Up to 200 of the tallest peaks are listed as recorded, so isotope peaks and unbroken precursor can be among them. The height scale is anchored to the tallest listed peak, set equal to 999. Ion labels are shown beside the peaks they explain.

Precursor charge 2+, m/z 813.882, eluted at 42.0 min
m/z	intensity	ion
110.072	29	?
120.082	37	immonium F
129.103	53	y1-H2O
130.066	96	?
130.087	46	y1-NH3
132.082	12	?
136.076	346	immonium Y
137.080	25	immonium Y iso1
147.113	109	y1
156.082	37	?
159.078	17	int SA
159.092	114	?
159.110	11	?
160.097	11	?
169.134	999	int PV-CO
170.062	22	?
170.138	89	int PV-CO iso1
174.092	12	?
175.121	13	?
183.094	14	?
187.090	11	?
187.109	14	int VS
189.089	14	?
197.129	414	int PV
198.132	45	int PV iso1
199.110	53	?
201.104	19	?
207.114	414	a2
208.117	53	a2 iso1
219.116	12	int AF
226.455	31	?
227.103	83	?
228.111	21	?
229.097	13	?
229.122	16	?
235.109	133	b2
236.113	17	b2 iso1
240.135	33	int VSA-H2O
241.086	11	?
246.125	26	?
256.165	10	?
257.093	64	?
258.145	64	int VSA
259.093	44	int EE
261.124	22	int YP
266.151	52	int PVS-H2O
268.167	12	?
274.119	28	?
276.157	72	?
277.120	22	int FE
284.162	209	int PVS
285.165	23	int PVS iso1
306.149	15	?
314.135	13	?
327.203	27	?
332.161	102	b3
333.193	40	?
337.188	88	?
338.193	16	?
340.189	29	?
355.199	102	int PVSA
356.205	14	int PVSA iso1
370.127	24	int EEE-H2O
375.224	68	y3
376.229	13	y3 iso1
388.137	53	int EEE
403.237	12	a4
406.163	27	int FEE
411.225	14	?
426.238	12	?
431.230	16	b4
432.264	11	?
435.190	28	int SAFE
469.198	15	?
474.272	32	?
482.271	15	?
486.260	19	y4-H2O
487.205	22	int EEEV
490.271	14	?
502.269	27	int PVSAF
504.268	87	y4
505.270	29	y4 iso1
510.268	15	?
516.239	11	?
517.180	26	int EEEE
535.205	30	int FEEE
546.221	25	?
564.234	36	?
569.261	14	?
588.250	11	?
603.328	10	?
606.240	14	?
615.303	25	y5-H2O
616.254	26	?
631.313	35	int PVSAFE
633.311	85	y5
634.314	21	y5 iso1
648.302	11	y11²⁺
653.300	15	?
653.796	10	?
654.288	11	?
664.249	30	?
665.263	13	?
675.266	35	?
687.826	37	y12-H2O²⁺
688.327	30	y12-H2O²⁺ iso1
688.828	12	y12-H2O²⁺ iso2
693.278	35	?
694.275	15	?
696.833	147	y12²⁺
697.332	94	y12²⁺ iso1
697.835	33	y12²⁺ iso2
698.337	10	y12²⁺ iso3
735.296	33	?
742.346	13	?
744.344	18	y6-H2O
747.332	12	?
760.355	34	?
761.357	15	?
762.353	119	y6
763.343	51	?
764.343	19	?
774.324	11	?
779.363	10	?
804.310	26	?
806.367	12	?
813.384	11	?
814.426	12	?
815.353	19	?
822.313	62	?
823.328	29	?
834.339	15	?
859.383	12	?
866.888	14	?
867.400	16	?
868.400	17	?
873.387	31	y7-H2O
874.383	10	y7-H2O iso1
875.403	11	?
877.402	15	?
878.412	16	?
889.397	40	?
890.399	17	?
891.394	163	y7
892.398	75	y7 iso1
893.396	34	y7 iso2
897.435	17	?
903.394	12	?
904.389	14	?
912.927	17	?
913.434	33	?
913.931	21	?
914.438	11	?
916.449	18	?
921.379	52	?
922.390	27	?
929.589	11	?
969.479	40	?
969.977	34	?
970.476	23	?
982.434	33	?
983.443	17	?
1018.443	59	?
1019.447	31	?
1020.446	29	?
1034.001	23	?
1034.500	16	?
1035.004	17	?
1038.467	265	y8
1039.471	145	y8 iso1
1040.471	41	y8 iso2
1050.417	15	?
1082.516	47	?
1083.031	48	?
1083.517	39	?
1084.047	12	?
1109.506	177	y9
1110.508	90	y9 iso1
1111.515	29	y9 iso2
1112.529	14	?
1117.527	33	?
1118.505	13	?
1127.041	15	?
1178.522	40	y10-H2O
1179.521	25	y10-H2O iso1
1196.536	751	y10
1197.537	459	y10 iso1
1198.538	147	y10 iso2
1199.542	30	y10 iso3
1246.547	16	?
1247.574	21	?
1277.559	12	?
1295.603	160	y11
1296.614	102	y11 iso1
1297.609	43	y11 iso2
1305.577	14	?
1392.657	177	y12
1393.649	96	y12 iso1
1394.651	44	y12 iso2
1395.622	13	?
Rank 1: AYPVSAFEEEEEVK
Match confidence: 0.95
Other contenders: AYPVSAFEEEEVEK [0.05]
The peaks leave doubt about the order of one residue pair.
Modified residues: none
Intensity explained: 73%
Bonds covered: 11 of 13
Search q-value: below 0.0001

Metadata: Proteolysis: trypsin. The data were collected using HCD fragmentation.